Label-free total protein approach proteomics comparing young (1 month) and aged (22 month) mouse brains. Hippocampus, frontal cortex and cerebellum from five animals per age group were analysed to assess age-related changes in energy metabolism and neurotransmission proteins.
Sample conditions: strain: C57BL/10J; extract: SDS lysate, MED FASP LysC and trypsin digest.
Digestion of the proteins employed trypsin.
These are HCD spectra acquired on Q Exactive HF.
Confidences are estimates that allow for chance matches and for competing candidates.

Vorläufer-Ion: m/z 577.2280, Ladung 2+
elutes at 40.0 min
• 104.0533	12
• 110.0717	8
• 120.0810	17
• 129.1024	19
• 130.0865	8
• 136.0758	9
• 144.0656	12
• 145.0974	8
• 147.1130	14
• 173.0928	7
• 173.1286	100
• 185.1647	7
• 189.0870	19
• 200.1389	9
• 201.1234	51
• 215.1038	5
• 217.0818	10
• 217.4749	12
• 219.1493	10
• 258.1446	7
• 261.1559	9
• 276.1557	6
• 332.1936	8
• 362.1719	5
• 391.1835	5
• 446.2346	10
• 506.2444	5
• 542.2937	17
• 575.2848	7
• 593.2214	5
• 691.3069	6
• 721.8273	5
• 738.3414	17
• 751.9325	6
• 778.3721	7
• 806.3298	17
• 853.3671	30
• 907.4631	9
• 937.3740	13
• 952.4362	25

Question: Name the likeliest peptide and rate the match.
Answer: DTMDNWDEK
Confidence: very high

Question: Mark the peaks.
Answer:
| m/z | ion |
|---|---|
| 104.0533 | M immonium |
| 129.1024 | y1-H2O |
| 130.0865 | y1-NH3 |
| 147.1130 | y1 |
| 189.0870 | a2 |
| 217.0818 | b2 |
| 258.1446 | y2-H2O |
| 276.1557 | y2 |
| 391.1835 | y3 |
| 691.3069 | y5 |
| 806.3298 | y6 |
| 937.3740 | y7 |

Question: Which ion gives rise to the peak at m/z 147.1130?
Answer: The peak at m/z 147.1130 is y1: the last residue (K), charge 1+.